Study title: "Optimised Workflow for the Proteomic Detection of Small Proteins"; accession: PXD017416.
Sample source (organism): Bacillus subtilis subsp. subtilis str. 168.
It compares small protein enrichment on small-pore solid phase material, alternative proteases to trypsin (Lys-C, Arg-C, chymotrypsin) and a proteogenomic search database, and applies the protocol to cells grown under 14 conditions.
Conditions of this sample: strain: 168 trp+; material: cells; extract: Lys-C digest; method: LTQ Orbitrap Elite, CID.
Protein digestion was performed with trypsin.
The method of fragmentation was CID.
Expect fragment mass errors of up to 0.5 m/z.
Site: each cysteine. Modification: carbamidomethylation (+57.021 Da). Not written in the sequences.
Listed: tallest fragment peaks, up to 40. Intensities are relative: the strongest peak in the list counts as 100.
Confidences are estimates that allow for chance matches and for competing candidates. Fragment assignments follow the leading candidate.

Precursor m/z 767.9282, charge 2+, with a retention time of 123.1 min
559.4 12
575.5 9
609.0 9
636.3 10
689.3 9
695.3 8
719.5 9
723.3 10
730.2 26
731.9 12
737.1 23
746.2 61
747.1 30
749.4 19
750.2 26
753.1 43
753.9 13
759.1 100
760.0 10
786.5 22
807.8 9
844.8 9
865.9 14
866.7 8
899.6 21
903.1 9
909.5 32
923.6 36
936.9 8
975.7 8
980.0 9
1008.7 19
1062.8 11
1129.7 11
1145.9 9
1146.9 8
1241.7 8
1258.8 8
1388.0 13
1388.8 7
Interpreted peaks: y7 at 689.3, y8 at 786.5, y9 at 899.6, y10 at 1062.8, b6 at 636.3, b7 at 749.4, y6-17 at 559.4, p-18^2 at 759.1
Call: [Carbamyl]-GITSAYLPLSATAVK
Estimated confidence: 0.35
Alternative assignments: -